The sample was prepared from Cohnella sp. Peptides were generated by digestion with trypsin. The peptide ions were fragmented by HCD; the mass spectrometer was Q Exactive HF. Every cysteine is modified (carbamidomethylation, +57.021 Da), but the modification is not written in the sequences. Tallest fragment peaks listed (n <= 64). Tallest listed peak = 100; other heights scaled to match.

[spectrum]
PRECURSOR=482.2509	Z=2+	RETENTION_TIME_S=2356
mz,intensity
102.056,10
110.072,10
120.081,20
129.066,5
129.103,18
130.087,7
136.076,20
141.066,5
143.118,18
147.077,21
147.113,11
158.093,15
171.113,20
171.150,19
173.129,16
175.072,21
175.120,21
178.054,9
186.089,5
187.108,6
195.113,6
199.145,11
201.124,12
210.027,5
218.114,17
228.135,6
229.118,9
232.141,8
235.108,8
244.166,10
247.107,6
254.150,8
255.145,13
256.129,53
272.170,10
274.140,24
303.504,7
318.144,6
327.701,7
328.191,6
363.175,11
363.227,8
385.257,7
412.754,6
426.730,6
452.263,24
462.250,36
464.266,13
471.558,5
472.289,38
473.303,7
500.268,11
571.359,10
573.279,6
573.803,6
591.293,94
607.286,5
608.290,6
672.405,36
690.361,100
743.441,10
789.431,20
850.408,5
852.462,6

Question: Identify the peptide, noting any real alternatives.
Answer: SSVVEVMGR
ID confidence: 0.99

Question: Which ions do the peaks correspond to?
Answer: 690.36 (y(6)), 591.29 (y(5)), 256.13 (b(3)-H2O), 462.25 (y(4)), 274.14 (b(3)), 175.12 (y(1)), 147.08 (a(2)), 175.07 (b(2)), 789.43 (y(7)), 171.15 (int(VV-CO)), 158.09 (y(1)-NH3), 201.12 (int(VE-CO)), 199.15 (int(VV)), 102.06 (immonium E), 229.12 (int(VE)), 232.14 (y(2)), 187.11 (int(SV)), 573.28 (y(5)-H2O)

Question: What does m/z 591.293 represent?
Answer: Identity of m/z 591.293: y(5) - the last 5 residues (EVMGR), charge 1+.

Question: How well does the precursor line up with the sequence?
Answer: Calc. m/z 482.2500, error +1.8 ppm.

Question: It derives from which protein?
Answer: ATP-dependent 6-phosphofructokinase (pfkA, A0A3D9KNY7, Cohnella phaseoli), residues 166 to 174 (not unique: other genes encoding it, 1).

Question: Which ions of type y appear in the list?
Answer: y1, y2, y4, y5, y6 and y7.